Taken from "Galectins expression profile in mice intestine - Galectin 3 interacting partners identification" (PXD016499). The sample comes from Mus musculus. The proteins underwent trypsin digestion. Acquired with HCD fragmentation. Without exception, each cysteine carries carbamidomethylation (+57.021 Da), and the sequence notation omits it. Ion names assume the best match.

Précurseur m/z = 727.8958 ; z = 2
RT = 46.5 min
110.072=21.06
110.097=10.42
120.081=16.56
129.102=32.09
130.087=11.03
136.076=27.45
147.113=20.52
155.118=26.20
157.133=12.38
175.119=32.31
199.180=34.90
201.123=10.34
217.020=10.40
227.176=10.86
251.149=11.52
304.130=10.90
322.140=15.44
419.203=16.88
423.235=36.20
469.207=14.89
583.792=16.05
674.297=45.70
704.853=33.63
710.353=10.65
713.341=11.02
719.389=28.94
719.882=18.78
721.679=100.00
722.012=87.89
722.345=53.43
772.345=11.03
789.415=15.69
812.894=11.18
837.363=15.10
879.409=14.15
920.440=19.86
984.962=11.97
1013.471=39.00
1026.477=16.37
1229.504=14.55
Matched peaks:
* 175.119 = y1 +R
* 419.203 = b3 +RFD
* 583.792 = b11-NH3++
* 719.389 = parent-NH3++
* 120.081 = imm(F)
Rank 1: RFDAAQVGPQIPR
Reliability: 50%
Not ruled out: none found
Precursor neutral mass: 1453.777 Da